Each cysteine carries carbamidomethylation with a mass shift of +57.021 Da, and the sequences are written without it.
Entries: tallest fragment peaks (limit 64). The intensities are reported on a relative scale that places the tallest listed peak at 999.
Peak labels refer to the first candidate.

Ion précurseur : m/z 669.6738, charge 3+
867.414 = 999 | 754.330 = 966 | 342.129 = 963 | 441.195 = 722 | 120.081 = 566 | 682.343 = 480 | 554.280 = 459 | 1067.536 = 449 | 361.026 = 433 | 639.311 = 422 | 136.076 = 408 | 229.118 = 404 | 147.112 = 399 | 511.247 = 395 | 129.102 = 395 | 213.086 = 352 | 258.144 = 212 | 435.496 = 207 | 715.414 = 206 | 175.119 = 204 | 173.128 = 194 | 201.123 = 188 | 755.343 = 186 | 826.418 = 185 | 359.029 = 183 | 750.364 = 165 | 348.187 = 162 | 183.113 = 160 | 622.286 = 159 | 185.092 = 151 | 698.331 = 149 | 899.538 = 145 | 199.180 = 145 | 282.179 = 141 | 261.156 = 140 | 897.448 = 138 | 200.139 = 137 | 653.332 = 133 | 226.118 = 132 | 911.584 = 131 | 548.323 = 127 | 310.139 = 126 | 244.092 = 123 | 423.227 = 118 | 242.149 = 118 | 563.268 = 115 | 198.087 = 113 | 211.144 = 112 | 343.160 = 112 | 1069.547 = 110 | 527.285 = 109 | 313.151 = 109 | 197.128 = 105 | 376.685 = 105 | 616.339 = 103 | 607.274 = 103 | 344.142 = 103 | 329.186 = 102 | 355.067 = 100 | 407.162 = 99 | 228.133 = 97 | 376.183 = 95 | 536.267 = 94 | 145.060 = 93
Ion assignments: {"y1 +K": 147.112, "y2 +N": 261.156, "y3 +S": 348.187, "y4 +Y": 511.247, "y5 +Q": 639.311, "y6 +D": 754.330, "y7 +L": 867.414, "y9 +SI": 1067.536, "y14++": 826.418, "b2 +SG": 145.060, "b3 +I": 258.144, "b7": 698.331, "y1-H2O": 129.102, "y5-NH3": 622.286, "internal PDE": 342.129, "internal DEV": 344.142, "internal PDEV": 441.195, "internal PDEVL": 554.280, "internal PDEVLQ": 682.343, "Y immonium": 136.076}
Peptide matches:
1. SGIPDEVLQSILDQYSNK selected as M+1 | 90%
Modifications: none; Chemical formula: C87H140N22O32; Theoretical neutral mass: 2005.0004 Da; Explained intensity: 54%; Bond coverage: 12 of 17; Protein's organism: Homo sapiens; Measured neutral mass: 2006.000 Da (M+1 peak); Order not shown by the fragments: S1-G2, D5-V7, L8-Q9, S10-I11

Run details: Taxon: Homo sapiens. Digested with trypsin. The spectra were recorded with HCD fragmentation.